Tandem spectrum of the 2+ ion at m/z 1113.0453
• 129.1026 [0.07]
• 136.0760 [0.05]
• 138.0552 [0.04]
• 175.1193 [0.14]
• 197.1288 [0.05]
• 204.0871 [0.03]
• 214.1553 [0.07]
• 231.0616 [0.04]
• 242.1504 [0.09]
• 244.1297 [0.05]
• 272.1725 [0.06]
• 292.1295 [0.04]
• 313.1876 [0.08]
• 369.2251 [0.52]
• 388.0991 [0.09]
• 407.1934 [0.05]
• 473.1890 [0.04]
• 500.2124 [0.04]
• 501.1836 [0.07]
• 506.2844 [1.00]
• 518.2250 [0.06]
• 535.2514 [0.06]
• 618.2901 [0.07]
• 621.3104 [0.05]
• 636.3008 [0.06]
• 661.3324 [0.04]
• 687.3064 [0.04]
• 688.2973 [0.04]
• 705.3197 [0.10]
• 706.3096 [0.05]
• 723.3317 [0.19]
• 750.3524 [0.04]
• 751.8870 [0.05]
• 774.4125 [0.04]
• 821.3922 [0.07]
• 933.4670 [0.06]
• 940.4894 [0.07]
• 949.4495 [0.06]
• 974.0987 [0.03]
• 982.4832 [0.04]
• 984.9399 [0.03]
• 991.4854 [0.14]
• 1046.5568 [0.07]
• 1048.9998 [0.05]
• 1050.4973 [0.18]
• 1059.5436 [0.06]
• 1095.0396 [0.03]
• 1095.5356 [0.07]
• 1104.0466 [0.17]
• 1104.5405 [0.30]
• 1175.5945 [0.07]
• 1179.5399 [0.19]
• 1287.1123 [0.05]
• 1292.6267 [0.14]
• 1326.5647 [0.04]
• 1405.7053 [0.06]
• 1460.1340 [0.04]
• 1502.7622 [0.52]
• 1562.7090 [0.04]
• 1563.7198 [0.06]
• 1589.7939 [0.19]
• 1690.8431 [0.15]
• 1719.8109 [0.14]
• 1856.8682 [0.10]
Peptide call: KDYQTSPLLETQAEDHPPR - 99%
Theoretical neutral mass: 2224.0760 Da
Protein's organism: Homo sapiens
Order not shown by the fragments: none
Peak identities: 136.0760 [imm Y], 175.1193 [y1], 244.1297 [b2], 272.1725 [y2], 292.1295 [internal-YQ], 369.2251 [y3], 407.1934 [b3], 506.2844 [y4], 518.2250 [b4-17], 535.2514 [b4], 618.2901 [b5-18], 621.3104 [y5], 636.3008 [b5], 705.3197 [b6-18], 706.3096 [b6-17], 723.3317 [b6], 750.3524 [y6], 751.8870 [y13^2], 821.3922 [y7], 933.4670 [b8], 949.4495 [y8], 982.4832 [y17-18^2], 991.4854 [y17^2], 1046.5568 [b9], 1048.9998 [y18^2], 1050.4973 [y9], 1104.0466 [precursor-18^2], 1104.5405 [precursor-17^2], 1175.5945 [b10], 1179.5399 [y10], 1292.6267 [y11], 1405.7053 [y12], 1502.7622 [y13], 1589.7939 [y14], 1690.8431 [y15], 1719.8109 [b15], 1856.8682 [b16]

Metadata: The material is from Homo sapiens. Recorded for this sample: material: kidney tissue; method: LC-MS/MS, Q Exactive HF. Proteins were subjected to digestion with trypsin. Fragmentation | HCD.